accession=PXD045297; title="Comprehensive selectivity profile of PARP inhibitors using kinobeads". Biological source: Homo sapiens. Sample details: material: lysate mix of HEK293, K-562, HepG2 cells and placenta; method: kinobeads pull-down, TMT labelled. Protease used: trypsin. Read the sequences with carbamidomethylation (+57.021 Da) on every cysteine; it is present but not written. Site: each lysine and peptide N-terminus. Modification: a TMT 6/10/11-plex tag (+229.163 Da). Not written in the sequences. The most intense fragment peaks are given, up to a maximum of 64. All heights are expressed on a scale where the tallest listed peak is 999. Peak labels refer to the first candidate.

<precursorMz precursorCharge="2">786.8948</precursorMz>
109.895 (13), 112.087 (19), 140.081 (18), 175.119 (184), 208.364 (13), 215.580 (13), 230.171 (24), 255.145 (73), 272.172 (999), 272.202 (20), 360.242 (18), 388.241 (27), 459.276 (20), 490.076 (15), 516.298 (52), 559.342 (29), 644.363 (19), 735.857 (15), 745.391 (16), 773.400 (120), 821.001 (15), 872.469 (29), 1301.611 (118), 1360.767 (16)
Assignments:
175.119 y1 +R
272.172 y2 +P
388.241 b2 +GT
459.276 b3 +A
516.298 b4 +G
644.363 b6 +AG
773.400 b7 +E
872.469 b8 +V
1301.611 b12
255.145 y2-NH3
360.242 a2
112.087 imm R-NH3
230.171 whole tag
Assignment: GTAGAGEVQEGDPR
Reliability: secure
PTMs: only the fixed ones
Theoretical neutral mass: 1571.7743 Da
Error: +0.5 ppm
Cleavages seen: 8 of 13
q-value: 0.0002
Residues the ladder does not order: G1-T2, A5-G6, Q9-D12